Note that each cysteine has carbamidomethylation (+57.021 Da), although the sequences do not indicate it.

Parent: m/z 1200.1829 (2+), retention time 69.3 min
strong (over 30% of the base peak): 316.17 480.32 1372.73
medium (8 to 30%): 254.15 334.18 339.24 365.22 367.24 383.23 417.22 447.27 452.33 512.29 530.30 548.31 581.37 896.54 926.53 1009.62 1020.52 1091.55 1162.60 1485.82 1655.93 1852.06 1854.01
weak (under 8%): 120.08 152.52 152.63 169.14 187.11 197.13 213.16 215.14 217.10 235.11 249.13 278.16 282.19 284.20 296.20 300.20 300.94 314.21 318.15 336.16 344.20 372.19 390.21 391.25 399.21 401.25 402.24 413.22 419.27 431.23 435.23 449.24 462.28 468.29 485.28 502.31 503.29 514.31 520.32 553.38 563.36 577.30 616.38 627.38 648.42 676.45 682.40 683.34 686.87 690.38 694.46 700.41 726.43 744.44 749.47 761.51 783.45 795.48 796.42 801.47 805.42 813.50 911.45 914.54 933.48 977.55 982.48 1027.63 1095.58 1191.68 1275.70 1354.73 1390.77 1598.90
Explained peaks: 278.16 (y2), 462.28 (y4), 805.42 (y7), 933.48 (y9), 1020.52 (y10), 1091.55 (y11), 1162.60 (y12), 1372.73 (y14), 686.87 (y14^2), 1485.82 (y15), 1598.90 (y16), 1655.93 (y17), 1852.06 (y19), 926.53 (y19^2), 235.11 (b2), 334.18 (b3), 447.27 (b4), 548.31 (b5), 744.44 (b7), 801.47 (b8), 914.54 (b9), 1027.63 (b10), 1354.73 (y14-H2O), 217.10 (b2-H2O), 316.17 (b3-H2O), 530.30 (b5-H2O), 726.43 (b7-H2O), 783.45 (b8-H2O), 896.54 (b9-H2O), 1009.62 (b10-H2O), 419.27 (a4), 520.32 (a5), 169.14 (PV-CO internal), 187.11 (SV internal), 197.13 (PV internal), 213.16 (VL internal), 215.14 (LT internal), 254.15 (PVG internal), 282.19 (PIA internal), 284.20 (GLL internal), 296.20 (VLT-H2O internal), 300.20 (SVL internal), 314.21 (VLT internal), 367.24 (PVGL internal), 401.25 (SVLT internal), 480.32 (PVGLL internal), 120.08 (imm(F))
Proposed peptide: FSVLTPVGLLPIAASGADIDALMK, 0.99
Modifications: none; Molecular formula: C110H183N25O32S; Mass error: +13.8 ppm; Matched intensity: 67%; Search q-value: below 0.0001; From protein: Glucose-6-phosphate isomerase (pgi, A0A2R8A240); Location: 208-231; Observed mass: 2398.351 Da

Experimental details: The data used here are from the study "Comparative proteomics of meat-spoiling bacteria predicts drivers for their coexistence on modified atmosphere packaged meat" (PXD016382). Conditions of this sample: material: bacterial cells; medium: meat simulation medium; time: exponential growth phase. Digestion of the proteins employed trypsin. MS/MS on Q Exactive HF-X, fragmentation by HCD.